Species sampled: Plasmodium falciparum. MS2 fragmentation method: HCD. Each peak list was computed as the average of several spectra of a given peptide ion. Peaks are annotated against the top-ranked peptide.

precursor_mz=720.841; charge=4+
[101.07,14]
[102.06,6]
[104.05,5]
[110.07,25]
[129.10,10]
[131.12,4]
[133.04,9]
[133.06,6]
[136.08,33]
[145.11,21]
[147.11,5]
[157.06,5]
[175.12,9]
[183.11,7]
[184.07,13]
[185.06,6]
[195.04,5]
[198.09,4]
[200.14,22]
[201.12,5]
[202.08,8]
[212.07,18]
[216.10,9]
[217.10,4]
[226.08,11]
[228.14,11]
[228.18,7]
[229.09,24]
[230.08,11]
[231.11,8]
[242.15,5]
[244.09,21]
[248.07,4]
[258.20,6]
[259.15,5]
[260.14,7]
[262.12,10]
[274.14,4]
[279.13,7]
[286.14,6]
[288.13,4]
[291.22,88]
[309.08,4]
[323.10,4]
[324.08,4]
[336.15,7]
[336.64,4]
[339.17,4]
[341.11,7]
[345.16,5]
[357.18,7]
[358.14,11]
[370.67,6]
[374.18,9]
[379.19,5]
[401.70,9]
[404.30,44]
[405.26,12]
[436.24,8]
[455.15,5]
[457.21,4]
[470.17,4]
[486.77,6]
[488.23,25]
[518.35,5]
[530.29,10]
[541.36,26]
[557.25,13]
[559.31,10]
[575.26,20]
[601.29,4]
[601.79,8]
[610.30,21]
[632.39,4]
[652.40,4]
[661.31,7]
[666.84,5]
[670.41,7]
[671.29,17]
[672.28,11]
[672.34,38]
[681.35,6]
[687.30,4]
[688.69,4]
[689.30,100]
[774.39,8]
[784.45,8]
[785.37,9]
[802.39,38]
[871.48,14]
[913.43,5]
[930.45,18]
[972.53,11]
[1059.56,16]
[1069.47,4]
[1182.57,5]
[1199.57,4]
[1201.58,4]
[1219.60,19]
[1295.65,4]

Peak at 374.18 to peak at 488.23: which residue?
The separation is 114.05, consistent with asparagine (N) at residue mass 114.04.

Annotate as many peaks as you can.
mz,ion
291.22,y1 +K[+144.1021]
404.30,y2 +L
541.36,y3 +H
670.41,y4 +E
784.45,y5 +N
871.48,y6 +S
436.24,y6++
972.53,y7 +T
486.77,y7++
1059.56,y8 +S
530.29,y8++
1219.60,y9 +C[+57.0215]
610.30,y9++
666.84,y10++ +I
260.14,b1 +[+144.1021]-D
374.18,b2 +N
488.23,b3 +N
575.26,b4 +S
689.30,b5 +N
802.39,b6 +I
930.45,b7 +Q
652.40,y4-H2O
1201.58,y9-H2O
601.29,y9-H2O++
601.79,y9-NH3++
557.25,b4-H2O
671.29,b5-H2O
672.28,b5-NH3
913.43,b7-NH3
661.31,a5
774.39,a6
184.07,int. NS-H2O
200.14,int. NI-CO
202.08,int. NS
216.10,int. NE-CO
226.08,int. NE-H2O
228.14,int. NI
229.09,int. NN
242.15,int. IQ
244.09,int. NE
248.07,int. C[+57.0215]S
262.12,int. FN
339.17,int. ENI-H2O
357.18,int. ENI
358.14,int. NNE
101.07,immonium Q
102.06,immonium E
110.07,immonium H
133.04,immonium C(cam)
145.11,whole tag

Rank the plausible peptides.
  [+144.1021]-DNNSNIQFNNENIC[+57.0215]STSNEHLK[+144.1021] (99%)

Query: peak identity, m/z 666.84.
Identity of m/z 666.84: y10++ - the last 10 residues (ICSTSNEHLK), charge 2+.

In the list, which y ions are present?
y1, y2, y3, y4, y5, y6, y7, y8, y9 and y10.

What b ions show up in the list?
b1, b2, b3, b4, b5, b6 and b7.